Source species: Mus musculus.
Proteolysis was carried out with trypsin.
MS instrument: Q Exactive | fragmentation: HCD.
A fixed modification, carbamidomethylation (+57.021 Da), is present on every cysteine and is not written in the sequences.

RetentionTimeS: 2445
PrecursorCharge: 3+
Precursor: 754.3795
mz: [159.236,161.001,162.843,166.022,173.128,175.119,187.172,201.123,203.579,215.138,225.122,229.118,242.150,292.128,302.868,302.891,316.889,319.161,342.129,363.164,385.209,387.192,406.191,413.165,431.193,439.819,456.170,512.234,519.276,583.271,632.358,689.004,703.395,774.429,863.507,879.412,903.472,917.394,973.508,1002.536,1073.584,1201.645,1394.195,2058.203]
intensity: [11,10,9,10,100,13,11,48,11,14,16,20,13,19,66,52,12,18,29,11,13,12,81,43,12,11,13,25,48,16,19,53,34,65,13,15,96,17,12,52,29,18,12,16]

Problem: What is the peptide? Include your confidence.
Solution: SINPDEAVAYGAAVQ[Deamidated]AAILSGDK (99%)

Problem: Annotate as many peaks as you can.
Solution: y3 +GDK (319.161) | y4 +S (406.191) | y5 +L (519.276) | y6 +I (632.358) | y7 +A (703.395) | y8 +A (774.429) | y9 +Q[Deamidated] (903.472) | y10 +V (1002.536) | y11 +A (1073.584) | y13 +GA (1201.645) | b2 +SI (201.123) | b9-H2O (879.412) | a2 (173.128) | internal VQ[Deamidated] (229.118) | internal AVA (242.150) | internal AYG (292.128) | internal PDE (342.129) | internal AYGA (363.164) | internal Q[Deamidated]AAI (385.209) | internal PDEA (413.165) | internal NPDE (456.170) | internal PDEAV (512.234) | internal PDEAVA (583.271)

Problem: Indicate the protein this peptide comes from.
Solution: Heat shock cognate 71 kDa protein (Hspa8, P63017), residues 362 to 384.

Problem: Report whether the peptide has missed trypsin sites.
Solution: There are none.

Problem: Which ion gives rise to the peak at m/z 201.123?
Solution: The identity of the m/z 201.123 peak is b2: the first 2 residues (SI), charge 1+.